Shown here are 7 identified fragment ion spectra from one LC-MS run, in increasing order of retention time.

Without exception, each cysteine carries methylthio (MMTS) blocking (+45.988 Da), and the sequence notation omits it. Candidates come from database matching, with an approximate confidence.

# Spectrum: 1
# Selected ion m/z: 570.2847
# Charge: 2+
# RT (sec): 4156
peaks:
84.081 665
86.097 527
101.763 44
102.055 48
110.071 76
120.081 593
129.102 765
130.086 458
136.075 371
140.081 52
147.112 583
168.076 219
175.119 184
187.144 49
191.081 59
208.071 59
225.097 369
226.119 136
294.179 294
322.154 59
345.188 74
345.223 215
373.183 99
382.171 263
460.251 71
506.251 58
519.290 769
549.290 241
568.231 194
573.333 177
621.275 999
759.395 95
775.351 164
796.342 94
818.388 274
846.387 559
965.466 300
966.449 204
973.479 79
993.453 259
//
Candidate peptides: {"YWRDPGAFK": 0.99}
PTMs: none
Molecular formula: C55H74N14O13
Error: -1.0 ppm
Matched intensity: 66%
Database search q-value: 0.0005
Assigned peaks:
b4 621.275
y5 519.290
y1-H2O 129.102
immonium K-NH3 84.081
immonium F 120.081
y1 147.112
b7 846.387
y1-NH3 130.086
immonium Y 136.075
y2 294.179
a7 818.388
b8 993.453
b6 775.351
PGA internal 226.119
PGAF internal 373.183
a2 322.154
b3 506.251

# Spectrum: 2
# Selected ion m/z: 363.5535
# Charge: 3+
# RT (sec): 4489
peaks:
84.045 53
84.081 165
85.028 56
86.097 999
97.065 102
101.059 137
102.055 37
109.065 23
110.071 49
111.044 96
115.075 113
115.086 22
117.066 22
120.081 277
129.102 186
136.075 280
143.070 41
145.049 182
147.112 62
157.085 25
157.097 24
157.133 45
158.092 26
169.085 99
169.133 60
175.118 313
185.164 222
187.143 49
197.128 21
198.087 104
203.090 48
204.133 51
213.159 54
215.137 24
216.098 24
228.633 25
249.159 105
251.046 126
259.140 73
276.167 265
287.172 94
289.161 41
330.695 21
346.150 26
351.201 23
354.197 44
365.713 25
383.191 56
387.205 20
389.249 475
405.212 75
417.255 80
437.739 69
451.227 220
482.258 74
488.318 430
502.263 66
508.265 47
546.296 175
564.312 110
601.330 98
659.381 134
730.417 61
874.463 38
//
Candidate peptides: {"FKEPVVLTR": 0.99}
PTMs: none
Molecular formula: C51H85N13O13
Error: -0.3 ppm
Matched intensity: 53%
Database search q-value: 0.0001
Assigned peaks:
immonium L/I 86.097
y3 389.249
y4 488.318
y1 175.118
immonium F 120.081
b2 276.167
VL-CO internal 185.164
immonium K-NH3 84.081
b5 601.330
b3 405.212
b2-NH3 259.140
b4 502.263
PV-CO internal 169.133
VL internal 213.159
immonium E-H2O 84.045
LT-CO internal 187.143
immonium E 102.055
y1-NH3 158.092
LT internal 215.137
PV internal 197.128
b3-H2O 387.205

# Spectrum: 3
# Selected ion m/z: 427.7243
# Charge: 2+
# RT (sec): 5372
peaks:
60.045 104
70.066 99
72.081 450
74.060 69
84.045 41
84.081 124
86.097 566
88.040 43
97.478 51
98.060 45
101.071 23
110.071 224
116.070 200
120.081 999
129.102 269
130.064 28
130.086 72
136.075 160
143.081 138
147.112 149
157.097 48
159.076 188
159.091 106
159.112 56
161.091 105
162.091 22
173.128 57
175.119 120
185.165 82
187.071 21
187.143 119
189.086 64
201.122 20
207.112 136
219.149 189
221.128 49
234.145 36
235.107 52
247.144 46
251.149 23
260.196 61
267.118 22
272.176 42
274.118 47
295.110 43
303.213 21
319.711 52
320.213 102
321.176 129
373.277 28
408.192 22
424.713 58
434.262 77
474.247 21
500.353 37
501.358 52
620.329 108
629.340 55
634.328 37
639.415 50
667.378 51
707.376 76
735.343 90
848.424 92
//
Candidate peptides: {"FSWISSK": 0.99}
PTMs: none
Molecular formula: C41H59N9O11
Error: +0.8 ppm
Matched intensity: 43%
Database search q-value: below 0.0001
Assigned peaks:
immonium F 120.081
immonium L/I 86.097
y1-H2O 129.102
y1 147.112
a2 207.112
y3 321.176
immonium K-NH3 84.081
immonium W 159.091
immonium S 60.045
y4 434.262
y6 707.376
y1-NH3 130.086
b2 235.107
y2 234.145

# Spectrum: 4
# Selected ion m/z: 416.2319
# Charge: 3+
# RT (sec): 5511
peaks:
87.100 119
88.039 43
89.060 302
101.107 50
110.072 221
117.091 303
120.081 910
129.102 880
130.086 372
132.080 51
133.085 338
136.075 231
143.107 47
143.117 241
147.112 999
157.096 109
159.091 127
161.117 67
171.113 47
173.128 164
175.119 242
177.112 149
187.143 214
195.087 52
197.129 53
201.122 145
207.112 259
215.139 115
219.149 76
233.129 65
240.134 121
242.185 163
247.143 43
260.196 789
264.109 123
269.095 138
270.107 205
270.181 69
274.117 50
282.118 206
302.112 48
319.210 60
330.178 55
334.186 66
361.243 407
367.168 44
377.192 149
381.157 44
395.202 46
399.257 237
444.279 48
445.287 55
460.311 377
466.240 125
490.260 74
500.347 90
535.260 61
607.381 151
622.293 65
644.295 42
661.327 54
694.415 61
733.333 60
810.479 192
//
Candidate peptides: {"GHSIASSFVTLK": 0.99}
PTMs: none
Molecular formula: C56H91N15O17
Error: +1.7 ppm
Matched intensity: 61%
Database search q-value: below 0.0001
Assigned peaks:
y1 147.112
immonium F 120.081
y1-H2O 129.102
y2 260.196
y3 361.243
y4 460.311
y1-NH3 130.086
immonium H 110.072
TL-CO internal 187.143
b3 282.118
SI-CO internal 173.128
y2-H2O 242.185
y5 607.381
b4-H2O 377.192
SI internal 201.122
b5 466.240
b3-H2O 264.109
TL internal 215.139
FV-CO internal 219.149
b7-H2O 622.293
b6-H2O 535.260
y6 694.415
TL-H2O internal 197.129
b2 195.087
immonium K 101.107
b4 395.202
FV internal 247.143

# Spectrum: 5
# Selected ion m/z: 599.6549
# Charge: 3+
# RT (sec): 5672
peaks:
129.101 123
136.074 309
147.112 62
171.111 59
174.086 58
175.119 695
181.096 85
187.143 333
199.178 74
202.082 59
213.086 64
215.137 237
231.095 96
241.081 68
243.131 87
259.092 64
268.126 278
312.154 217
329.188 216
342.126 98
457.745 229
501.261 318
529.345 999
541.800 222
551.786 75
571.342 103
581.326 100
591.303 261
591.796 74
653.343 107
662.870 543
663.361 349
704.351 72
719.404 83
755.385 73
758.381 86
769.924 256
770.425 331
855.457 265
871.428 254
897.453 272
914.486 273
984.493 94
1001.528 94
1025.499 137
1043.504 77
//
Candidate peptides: {"EETIELARPVLQQDR": 0.90}
PTMs: none
Molecular formula: C76H129N23O27
Error: +0.0 ppm
Matched intensity: 30%
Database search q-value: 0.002
Assigned peaks:
y1 175.119
y11 2+ 662.870
y13 2+ M+1 770.425
y7 855.457
y13 2+ 769.924
y9 2+ 541.800
b3-H2O 342.126
a2 231.095
y12 2+ 719.404
b2-H2O 241.081
b2 259.092

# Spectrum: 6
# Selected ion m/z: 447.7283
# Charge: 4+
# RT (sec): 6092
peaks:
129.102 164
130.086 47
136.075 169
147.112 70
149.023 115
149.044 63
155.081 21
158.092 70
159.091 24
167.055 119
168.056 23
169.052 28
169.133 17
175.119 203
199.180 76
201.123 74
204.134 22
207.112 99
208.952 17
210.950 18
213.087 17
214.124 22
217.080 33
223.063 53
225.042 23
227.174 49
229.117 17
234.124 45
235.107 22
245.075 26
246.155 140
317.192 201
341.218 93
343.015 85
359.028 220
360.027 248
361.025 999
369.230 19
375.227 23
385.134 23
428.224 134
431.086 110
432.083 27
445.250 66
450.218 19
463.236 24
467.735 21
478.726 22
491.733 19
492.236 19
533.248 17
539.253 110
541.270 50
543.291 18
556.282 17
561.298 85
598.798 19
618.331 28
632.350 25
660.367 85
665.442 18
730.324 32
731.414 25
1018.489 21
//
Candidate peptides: {"DEKEFLHTITEQAAR": 0.90}
PTMs: none
Molecular formula: C77H122N22O27
Error: -0.5 ppm
Matched intensity: 20%
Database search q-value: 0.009
Assigned peaks:
y1 175.119
y3 317.192
y2 246.155
y4-NH3 428.224
y1-NH3 158.092
y4 445.250
a2 217.080
b2 245.075
b8-H2O 2+ M+1 492.236
b8-H2O 2+ 491.733
b7 2+ 450.218
b10-H2O 2+ 598.798
y5-H2O 556.282

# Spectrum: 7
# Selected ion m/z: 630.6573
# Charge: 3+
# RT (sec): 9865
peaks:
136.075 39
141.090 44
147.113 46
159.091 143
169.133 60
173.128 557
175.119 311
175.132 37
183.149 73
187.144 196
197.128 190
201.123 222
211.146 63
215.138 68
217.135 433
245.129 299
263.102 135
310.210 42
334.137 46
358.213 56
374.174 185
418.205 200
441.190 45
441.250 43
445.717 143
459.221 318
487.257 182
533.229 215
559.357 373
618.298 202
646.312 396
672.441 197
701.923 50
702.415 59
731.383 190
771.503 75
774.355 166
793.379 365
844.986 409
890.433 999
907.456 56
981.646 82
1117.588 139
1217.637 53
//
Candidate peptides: {"MSWQGIALLPFIDQDR": 0.90}
PTMs: none
Molecular formula: C86H132N22O24S
Error: -0.3 ppm
Matched intensity: 36%
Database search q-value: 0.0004
Assigned peaks:
y7 890.433
y5 646.312
y6 793.379
y1 175.119
y4 533.229
y3 418.205
b7 774.355
y7 2+ 445.717
immonium W 159.091
LPF internal 358.213

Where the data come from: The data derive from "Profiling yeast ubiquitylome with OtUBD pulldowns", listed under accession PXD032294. Organism: Saccharomyces cerevisiae. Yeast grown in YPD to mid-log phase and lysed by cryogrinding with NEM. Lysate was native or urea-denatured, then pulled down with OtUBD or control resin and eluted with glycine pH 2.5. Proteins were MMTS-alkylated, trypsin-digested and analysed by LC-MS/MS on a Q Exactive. Sample conditions: material: whole cell lysate, affinity pulldown eluate; medium: YPD; time: mid-exponential phase. enzyme=trypsin. Measurements were performed with Q Exactive as the instrument.